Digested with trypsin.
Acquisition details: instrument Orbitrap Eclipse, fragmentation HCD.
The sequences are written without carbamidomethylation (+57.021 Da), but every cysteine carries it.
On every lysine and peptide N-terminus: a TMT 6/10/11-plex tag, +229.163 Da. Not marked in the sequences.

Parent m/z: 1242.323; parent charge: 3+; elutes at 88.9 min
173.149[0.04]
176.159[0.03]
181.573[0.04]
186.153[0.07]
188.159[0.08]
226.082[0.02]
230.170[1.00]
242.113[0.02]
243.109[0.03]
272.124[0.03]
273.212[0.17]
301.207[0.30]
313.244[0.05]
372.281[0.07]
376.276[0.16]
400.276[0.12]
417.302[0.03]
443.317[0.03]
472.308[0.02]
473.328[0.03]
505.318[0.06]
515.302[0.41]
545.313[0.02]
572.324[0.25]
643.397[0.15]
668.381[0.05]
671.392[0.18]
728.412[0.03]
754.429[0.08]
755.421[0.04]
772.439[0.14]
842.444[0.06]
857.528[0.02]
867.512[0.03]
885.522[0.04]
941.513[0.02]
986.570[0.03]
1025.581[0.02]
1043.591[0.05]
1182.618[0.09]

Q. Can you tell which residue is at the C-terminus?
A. Lysine, i.e. K.

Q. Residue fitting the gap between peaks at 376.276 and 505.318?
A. The separation is 129.042, consistent with glutamate (E) at residue mass 129.043.

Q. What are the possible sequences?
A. AVDGVTLTGINQTGDQSGQNKPGSVSSYEK [99%]

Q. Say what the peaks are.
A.
* 376.276 = y1
* 505.318 = y2
* 668.381 = y3
* 842.444 = y5
* 941.513 = y6
* 1182.618 = y9
* 301.207 = b1
* 400.276 = b2
* 515.302 = b3
* 572.324 = b4
* 671.392 = b5
* 772.439 = b6
* 885.522 = b7
* 986.570 = b8
* 1043.591 = b9
* 754.429 = b6-H2O
* 867.512 = b7-H2O
* 1025.581 = b9-H2O
* 273.212 = a1
* 372.281 = a2
* 643.397 = a5
* 857.528 = a7
* 242.113 = internal PGS
* 243.109 = internal NQ
* 272.124 = internal VDG
* 472.308 = internal NK
* 230.170 = tag ion

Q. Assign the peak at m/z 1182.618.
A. That's y9 at m/z 1182.618, in other words the last 9 residues (PGSVSSYEK), charge 1+.